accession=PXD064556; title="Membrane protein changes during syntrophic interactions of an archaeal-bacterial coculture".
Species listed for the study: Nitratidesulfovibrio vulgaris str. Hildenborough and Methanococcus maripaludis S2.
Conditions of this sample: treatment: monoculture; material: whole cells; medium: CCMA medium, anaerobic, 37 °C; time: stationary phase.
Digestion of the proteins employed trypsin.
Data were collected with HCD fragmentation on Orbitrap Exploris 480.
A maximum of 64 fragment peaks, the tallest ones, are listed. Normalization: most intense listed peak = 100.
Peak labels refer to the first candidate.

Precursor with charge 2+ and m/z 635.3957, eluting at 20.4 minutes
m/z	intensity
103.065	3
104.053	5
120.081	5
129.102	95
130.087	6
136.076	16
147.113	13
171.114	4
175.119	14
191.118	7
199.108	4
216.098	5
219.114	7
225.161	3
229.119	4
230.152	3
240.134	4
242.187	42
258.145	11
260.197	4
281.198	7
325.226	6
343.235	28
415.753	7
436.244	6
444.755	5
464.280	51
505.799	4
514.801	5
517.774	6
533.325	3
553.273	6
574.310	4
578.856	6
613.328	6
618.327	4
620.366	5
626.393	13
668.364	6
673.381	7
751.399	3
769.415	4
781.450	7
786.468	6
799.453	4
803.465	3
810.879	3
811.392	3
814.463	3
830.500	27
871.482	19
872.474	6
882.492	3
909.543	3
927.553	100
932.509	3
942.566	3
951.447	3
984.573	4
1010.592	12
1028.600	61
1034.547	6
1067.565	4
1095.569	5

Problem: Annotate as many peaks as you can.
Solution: 129.10 y1-H2O; 130.09 y1-NH3; 147.11 y1; 171.11 int(TP-CO); 199.11 int(TP); 225.16 b2-NH3; 230.15 int(KT); 242.19 b2; 260.20 y2; 325.23 b3-H2O; 343.24 b3; 415.75 y8²⁺; 464.28 y9²⁺; 505.80 b10²⁺; 514.80 y10²⁺; 533.33 y5; 578.86 y11²⁺; 620.37 y6; 626.39 precursor-H2O²⁺; 830.50 y8; 909.54 y9-H2O; 927.55 y9; 1010.59 b10; 1028.60 y10

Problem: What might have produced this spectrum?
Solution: IKTPPLSSSVLK
Confidence in the match: secure

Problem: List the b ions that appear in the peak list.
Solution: b2, b3 and b10.

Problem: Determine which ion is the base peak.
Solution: Ion: y9. m/z: 927.553. Corresponds to the last 9 residues (PPLSSSVLK), charge 1+.